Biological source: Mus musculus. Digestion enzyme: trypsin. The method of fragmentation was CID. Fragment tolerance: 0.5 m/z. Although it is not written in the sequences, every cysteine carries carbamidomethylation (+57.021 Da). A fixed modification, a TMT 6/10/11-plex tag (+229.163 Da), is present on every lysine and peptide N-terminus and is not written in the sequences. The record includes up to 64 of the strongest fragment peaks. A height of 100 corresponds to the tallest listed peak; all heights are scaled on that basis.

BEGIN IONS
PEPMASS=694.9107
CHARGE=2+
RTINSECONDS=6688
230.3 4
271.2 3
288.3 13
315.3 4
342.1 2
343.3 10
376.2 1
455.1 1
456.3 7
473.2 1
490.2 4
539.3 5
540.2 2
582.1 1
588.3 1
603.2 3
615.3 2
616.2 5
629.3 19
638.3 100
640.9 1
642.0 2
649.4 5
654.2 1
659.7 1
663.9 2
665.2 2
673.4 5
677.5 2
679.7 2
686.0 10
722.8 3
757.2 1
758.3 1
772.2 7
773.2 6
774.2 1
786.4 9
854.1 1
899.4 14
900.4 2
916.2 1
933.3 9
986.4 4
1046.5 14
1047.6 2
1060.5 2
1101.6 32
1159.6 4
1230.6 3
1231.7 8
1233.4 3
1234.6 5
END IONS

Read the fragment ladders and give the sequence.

Precursor neutral mass is 1387.807 Da (m/z 694.9107, charge state 2+).

y series read C-terminus first; origin at water plus a proton (19.018):
y2 288.3: +269.3 = a gap that fits L/I + R (order open)
y4 490.2: +201.9 = a gap that fits A + M, or D + S, or T + T (order open)
y5 603.2: +113.0 = L/I
y 933.3: +330.1 = an unassigned stretch
y 1046.5: +113.2 = L/I
MH+ - last y ion: 342.3 = L/I with the terminal +229.16

b series from the N-terminal end, starting value H+ (1.007):
b1 343.3: +342.3 = L/I with the terminal +229.16
b2 456.3: +113.0 = L/I
b3 616.2: +159.9 = C(+57.02)
b4 673.4: +57.2 = G
b5 786.4: +113.0 = L/I
b6 899.4: +113.0 = L/I
b7 986.4: +87.0 = S
b8 1101.6: +115.2 = D
Subtracting water and the last b ion from MH+: 269.2 = a gap that fits L/I + R (order open)

What the steps support is LLCGLLSD<269.3>; they leave the rest open. Each L may be isoleucine.

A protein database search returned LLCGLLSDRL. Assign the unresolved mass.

- RL: calculated 269.185, observed 269.3
Peptide mass: 1387.806 Da (calculated).

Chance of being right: 0.99
Marked peaks:
| m/z | ion |
|---|---|
| 271.2 | y2-NH3 |
| 288.3 | y2 |
| 315.3 | a1 |
| 343.3 | b1 |
| 456.3 | b2 |
| 490.2 | y4 |
| 603.2 | y5 |
| 616.2 | b3 |
| 629.3 | b9^2+ |
| 673.4 | b4 |
| 686.0 | precursor-H2O^2+ |
| 786.4 | b5 |
| 899.4 | b6 |
| 900.4 | b6 isotope |
| 933.3 | y8 |
| 986.4 | b7 |
| 1046.5 | y9 |
| 1047.6 | y9 isotope |
| 1101.6 | b8 |